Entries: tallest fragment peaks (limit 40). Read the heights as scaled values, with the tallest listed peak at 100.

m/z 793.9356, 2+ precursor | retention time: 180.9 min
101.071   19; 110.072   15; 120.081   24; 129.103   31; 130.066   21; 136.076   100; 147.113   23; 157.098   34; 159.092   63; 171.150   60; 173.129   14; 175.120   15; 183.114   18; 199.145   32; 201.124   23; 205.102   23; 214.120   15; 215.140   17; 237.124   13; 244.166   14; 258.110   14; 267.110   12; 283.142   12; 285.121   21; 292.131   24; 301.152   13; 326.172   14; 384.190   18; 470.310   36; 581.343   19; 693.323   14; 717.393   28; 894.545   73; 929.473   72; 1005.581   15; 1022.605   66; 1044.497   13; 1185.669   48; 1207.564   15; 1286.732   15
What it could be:
1) VGGSTYQVPVEVRPV | firm, 99%
Chemical formula: C71H115N19O22; Share of listed intensity explained: 51%; Bond coverage: 8 of 14; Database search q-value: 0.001; Neutral mass: 1585.857 Da; Termini: one end was not made by the enzyme; Order taken from the database: V1-G2, V8-E11, V12-R13, P14-V15
Fragment assignments:
101.071   19 = immonium Q; 110.072   15 = n/a; 120.081   24 = n/a; 129.103   31 = a2; 130.066   21 = n/a; 136.076   100 = immonium Y; 147.113   23 = n/a; 157.098   34 = b2; 159.092   63 = n/a; 171.150   60 = n/a; 173.129   14 = n/a; 175.120   15 = n/a; 183.114   18 = n/a; 199.145   32 = n/a; 201.124   23 = n/a; 205.102   23 = n/a; 214.120   15 = b3; 215.140   17 = y2; 237.124   13 = n/a; 244.166   14 = n/a; 258.110   14 = n/a; 267.110   12 = n/a; 283.142   12 = b4-H2O; 285.121   21 = n/a; 292.131   24 = int YQ; 301.152   13 = b4; 326.172   14 = int PVE; 384.190   18 = b5-H2O; 470.310   36 = y4; 581.343   19 = y5-H2O; 693.323   14 = b7; 717.393   28 = n/a; 894.545   73 = y8; 929.473   72 = n/a; 1005.581   15 = y9-NH3; 1022.605   66 = y9; 1044.497   13 = n/a; 1185.669   48 = y10; 1207.564   15 = n/a; 1286.732   15 = n/a

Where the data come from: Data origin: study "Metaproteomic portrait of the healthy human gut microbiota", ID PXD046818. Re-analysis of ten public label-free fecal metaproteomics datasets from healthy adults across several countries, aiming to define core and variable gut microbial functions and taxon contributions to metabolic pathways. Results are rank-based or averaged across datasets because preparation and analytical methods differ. The sample: organism: human gut metagenome; material: feces; clinical group: healthy. The proteins had been digested by trypsin. Note that the data were acquired on orbitrap with HCD fragmentation.